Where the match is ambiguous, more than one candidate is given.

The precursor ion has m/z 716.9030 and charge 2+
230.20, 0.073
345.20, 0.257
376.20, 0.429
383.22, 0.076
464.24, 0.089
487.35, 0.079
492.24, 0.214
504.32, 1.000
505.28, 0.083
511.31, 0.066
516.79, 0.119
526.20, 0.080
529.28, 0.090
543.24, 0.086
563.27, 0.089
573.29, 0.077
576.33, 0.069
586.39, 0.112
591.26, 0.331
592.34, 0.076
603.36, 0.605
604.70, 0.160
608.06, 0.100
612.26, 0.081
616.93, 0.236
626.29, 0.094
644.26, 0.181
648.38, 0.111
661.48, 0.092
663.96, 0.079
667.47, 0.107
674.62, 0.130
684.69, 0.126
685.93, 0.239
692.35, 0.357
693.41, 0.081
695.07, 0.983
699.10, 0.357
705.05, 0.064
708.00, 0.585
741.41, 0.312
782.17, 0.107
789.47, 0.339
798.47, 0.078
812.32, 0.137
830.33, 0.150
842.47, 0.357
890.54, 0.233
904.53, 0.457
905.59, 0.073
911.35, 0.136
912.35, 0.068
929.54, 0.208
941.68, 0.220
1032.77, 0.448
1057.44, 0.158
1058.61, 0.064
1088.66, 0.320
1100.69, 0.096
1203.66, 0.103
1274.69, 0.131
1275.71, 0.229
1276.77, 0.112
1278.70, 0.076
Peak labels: 708.00 [precursor-H2O 2+]; 692.35 [b4]; 842.47 [y8]; 789.47 [b5]; 591.26 [b3]; 1088.66 [y10]; 741.41 [y7]; 345.20 [b1]; 890.54 [b6]; 941.68 [y9]; 492.24 [b2]; 644.26 [y6]; 1100.69 [b8]; 464.24 [a2]; 563.27 [a3]; 543.24 [y5]; 693.41 [b4 iso1]; 526.20 [y5-NH3]; 573.29 [b3-H2O]; 592.34 [b3 iso1]
Best hit: [+229.1629]-DFVTPTPLGTR
Assignment confidence: high, 99%
Other contenders: none close
PTMs: a TMT 6/10/11-plex tag on the N-terminus
Formula: C62[13C]4H106N15[15N]O19
Precursor mass error: -0.7 ppm
Protein's organism: Homo sapiens
Precursor neutral mass: 1431.791 Da
Cleavage: one end was not made by the enzyme
Residues the ladder does not order: P7-L8, G9-R11

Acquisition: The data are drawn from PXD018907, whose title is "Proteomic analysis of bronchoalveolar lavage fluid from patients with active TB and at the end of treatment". The sample was prepared from Homo sapiens. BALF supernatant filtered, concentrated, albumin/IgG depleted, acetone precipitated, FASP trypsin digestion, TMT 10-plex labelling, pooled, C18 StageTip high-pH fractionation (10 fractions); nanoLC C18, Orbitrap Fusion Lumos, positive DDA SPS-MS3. Conditions of this sample: material: bronchoalveolar lavage fluid supernatant; mixed groups: active TB pretreatment and end of treatment in one TMT set; extract: albumin and IgG depleted, C18 StageTip fractionated peptides; fraction: fraction 4. Proteolysis was carried out with trypsin. The instrument in this experiment was Orbitrap Fusion Lumos; ions were fragmented by CID. Expect fragment mass errors of up to 0.5 m/z.